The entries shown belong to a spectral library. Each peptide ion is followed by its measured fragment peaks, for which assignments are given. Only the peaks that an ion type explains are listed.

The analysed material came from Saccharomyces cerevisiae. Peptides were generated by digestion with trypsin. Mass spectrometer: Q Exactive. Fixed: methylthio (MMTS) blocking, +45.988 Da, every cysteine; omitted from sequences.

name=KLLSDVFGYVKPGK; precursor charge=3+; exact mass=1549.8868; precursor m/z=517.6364
x 120.0807 | ab 100 | id imm. F
x 129.1021 | ab 59 | id y1-18
x 130.0865 | ab 6 | id y1-17
x 136.0754 | ab 28 | id imm. Y
x 147.1123 | ab 10 | id y1
x 193.0964 | ab 7 | id int. GY-28
x 199.1803 | ab 6 | id int. LL-28
x 201.1226 | ab 7 | id int. LS
x 204.1335 | ab 6 | id y2
x 205.0970 | ab 2 | id int. FG
x 221.0913 | ab 7 | id int. GY
x 227.1744 | ab 2 | id int. LL
x 228.1697 | ab 9 | id int. VK
x 242.1861 | ab 2 | id b2
x 283.1758 | ab 5 | id y3-18
x 301.1861 | ab 39 | id y3
x 316.1502 | ab 6 | id int. LSD
x 320.1582 | ab 7 | id int. GYV
x 346.2094 | ab 3 | id y6^2
x 355.2710 | ab 2 | id b3
x 368.1589 | ab 5 | id int. FGY
x 374.7216 | ab 4 | id y7^2
x 411.2698 | ab 3 | id y4-18
x 415.2163 | ab 6 | id int. LSDV
x 429.2316 | ab 2 | id int. LLSD
x 429.2822 | ab 16 | id y4
x 448.2550 | ab 6 | id y8^2
x 467.2273 | ab 3 | id int. VFGY
x 528.3500 | ab 15 | id y5
x 539.3182 | ab 4 | id b5-18
x 540.3033 | ab 5 | id b5-17
x 557.3289 | ab 23 | id b5
x 628.4014 | ab 7 | id a6
x 638.3816 | ab 4 | id b6-18
x 639.3768 | ab 5 | id b6-17
x 656.3952 | ab 34 | id b6
x 691.4133 | ab 9 | id y6
x 748.4325 | ab 35 | id y7
x 860.4813 | ab 7 | id b8
x 895.5015 | ab 9 | id y8
x 1196.6221 | ab 2 | id y11
//
Estimated probability: 0.99

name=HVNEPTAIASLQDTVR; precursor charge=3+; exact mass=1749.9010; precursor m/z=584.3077
x 157.1326 | ab 8 | id int. AI-28
x 173.1279 | ab 25 | id int. SL-28
x 175.1188 | ab 26 | id y1
x 185.1279 | ab 7 | id int. AI
x 201.1226 | ab 9 | id int. SL
x 237.1338 | ab 13 | id b2
x 274.1859 | ab 8 | id y2
x 330.6577 | ab 16 | id b6-18^2
x 366.1757 | ab 27 | id b7-18^2
x 375.2334 | ab 23 | id y3
x 480.2184 | ab 40 | id b4
x 490.2622 | ab 26 | id y4
x 601.2924 | ab 8 | id y5-17
x 618.3189 | ab 73 | id y5
x 660.3061 | ab 38 | id b6-18
x 678.3180 | ab 17 | id b6
x 721.3609 | ab 8 | id a7
x 749.3546 | ab 100 | id b7
x 800.4178 | ab 8 | id y7-18
x 818.4346 | ab 93 | id y7
x 862.4362 | ab 15 | id b8
x 871.4574 | ab 9 | id y8-18
x 889.4693 | ab 79 | id y8
//
Estimated probability: 0.99

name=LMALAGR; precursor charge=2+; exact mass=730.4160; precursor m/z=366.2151
x 86.0968 | ab 100 | id imm. L/I
x 104.0528 | ab 4 | id imm. M
x 157.1330 | ab 3 | id int. AL-28
x 158.0922 | ab 2 | id y1-17
x 175.0884 | ab 1 | id int. MA-28
x 175.1186 | ab 21 | id y1
x 185.1281 | ab 2 | id int. AL
x 203.0841 | ab 2 | id int. MA
x 217.1364 | ab 35 | id a2
x 245.1310 | ab 7 | id b2
x 286.1507 | ab 6 | id y3-17
x 303.1757 | ab 4 | id y3
x 316.1689 | ab 2 | id b3
x 399.2329 | ab 2 | id y4-17
x 416.2604 | ab 8 | id y4
x 487.2975 | ab 57 | id y5
x 618.3362 | ab 31 | id y6
//
Estimated probability: 0.99

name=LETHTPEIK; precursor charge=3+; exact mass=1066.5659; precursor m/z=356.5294
x 74.0605 | ab 9 | id y1^2
x 84.0448 | ab 6 | id imm. E-18
x 84.0811 | ab 27 | id imm. K-17
x 86.0967 | ab 100 | id imm. L/I
x 102.0552 | ab 5 | id imm. E
x 110.0711 | ab 10 | id imm. H
x 129.1019 | ab 43 | id y1-18
x 130.0861 | ab 16 | id y1-17
x 147.1124 | ab 30 | id y1
x 215.1393 | ab 8 | id a2
x 260.1963 | ab 16 | id y2
x 353.6961 | ab 2 | id y6-18^2
x 362.7007 | ab 4 | id y6^2
x 468.7401 | ab 2 | id y8-18^2
x 486.2903 | ab 6 | id y4
x 587.3365 | ab 5 | id y5
//
Estimated probability: 0.99

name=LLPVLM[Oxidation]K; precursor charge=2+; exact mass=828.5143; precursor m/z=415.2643
x 70.0656 | ab 71 | id imm. P
x 72.0813 | ab 20 | id imm. V
x 84.0810 | ab 11 | id imm. K-17
x 86.0968 | ab 100 | id imm. L/I
x 129.1020 | ab 3 | id y1-18
x 130.0860 | ab 3 | id y1-17
x 147.1121 | ab 7 | id y1
x 169.1334 | ab 11 | id int. PV-28
x 197.1279 | ab 10 | id int. PV
x 199.1798 | ab 44 | id a2
x 227.1745 | ab 9 | id b2
x 230.1488 | ab 3 | id y2-64
x 270.1804 | ab 4 | id y5-64^2
x 294.1467 | ab 6 | id y2
x 302.1798 | ab 21 | id y5^2
x 343.2347 | ab 3 | id y3-64
x 407.2314 | ab 12 | id y3
x 457.2456 | ab 2 | id int. PVLM[Oxidation]
x 506.2980 | ab 3 | id y4
x 539.3526 | ab 14 | id y5-64
x 603.3511 | ab 21 | id y5
//
Estimated probability: 0.99